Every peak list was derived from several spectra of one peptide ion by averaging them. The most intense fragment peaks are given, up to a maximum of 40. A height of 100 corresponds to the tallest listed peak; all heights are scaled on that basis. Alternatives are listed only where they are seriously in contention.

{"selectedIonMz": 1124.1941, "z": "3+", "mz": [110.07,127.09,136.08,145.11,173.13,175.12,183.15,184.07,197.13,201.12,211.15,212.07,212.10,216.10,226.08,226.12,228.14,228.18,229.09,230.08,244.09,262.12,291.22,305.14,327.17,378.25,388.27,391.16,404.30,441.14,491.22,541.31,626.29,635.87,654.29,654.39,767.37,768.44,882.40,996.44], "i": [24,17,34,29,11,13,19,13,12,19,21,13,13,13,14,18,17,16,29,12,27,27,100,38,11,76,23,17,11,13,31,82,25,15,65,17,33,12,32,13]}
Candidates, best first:
- [iTRAQ4plex]-C[Carbamidomethyl]WYLDNNNFDIFNEINNSANNIYSK[iTRAQ4plex] (probable, 90%)
Molecular formula: C144[13C]6H216N38[15N]2O47S
Monoisotopic mass: 3369.5604 Da
Bond coverage: 11 of 24
Assigned peaks: y1+ (291.22) | y3+ (541.31) | y2+ (378.25) | b3+ (654.29) | b1+ (305.14) | imm. Y (136.08) | b4+ (767.37) | b5+ (882.40) | b2+ (491.22) | int. NN (229.09) | intact tag (145.11) | int. NF (262.12) | int. NE (244.09) | a3+ (626.29) | int. FNE (391.16) | y4+ (654.39) | int. IN (228.14) | int. NE-H2O (226.08) | b6+ (996.44) | int. NE-CO (216.10) | y5+ (768.44) | int. DN (230.08)

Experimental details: Sample origin: Plasmodium falciparum. The peptide ions were fragmented by HCD.